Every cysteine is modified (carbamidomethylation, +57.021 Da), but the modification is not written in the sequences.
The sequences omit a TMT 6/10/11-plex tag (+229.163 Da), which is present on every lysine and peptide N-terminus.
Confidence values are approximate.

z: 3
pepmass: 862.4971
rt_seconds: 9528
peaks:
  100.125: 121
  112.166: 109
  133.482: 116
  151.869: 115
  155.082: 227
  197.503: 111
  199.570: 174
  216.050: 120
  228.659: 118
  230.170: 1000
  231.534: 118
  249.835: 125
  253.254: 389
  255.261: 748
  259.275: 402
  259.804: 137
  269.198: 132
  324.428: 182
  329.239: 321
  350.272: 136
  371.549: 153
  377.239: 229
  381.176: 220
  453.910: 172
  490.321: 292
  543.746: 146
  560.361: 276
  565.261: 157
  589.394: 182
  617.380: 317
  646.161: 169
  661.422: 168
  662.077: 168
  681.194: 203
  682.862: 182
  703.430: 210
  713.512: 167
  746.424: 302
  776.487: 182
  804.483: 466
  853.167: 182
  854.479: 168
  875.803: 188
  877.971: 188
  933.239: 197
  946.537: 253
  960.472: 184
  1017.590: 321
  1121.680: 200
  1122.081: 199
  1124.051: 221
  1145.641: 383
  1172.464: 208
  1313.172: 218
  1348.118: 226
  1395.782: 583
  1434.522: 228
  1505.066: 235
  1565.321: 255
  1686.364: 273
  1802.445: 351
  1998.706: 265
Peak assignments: cleaved tag = 230.170 | b1 = 377.239 | b2 = 490.321 | y3 = 560.361 | b3 = 589.394 | y4 = 617.380 | b4 = 703.430 | y5 = 746.424 | a5 = 776.487 | b5 = 804.483 | y7 = 946.537 | b7 = 1017.590 | b9 = 1145.641
Interpretation: FLVNTVNAGPGALGVTVEGPSK, 0.99
Theoretical neutral mass: 2584.4630 Da; Bonds covered: 11 of 21; Precursor neutral mass: 2584.469 Da; Order taken from the database: V6-N7, A8-G9, P10-V15, T16-V17, P20-K22

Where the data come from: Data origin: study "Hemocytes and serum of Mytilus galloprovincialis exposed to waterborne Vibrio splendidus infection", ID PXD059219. The sample was prepared from Mytilus galloprovincialis. Conditions of this sample: run type: fraction series; material: hemocytes; tmt mix: 5 control and 5 Vibrio splendidus infected pools; fraction: high pH fraction 8. Digestion enzyme: trypsin. MS used: LTQ Orbitrap Elite.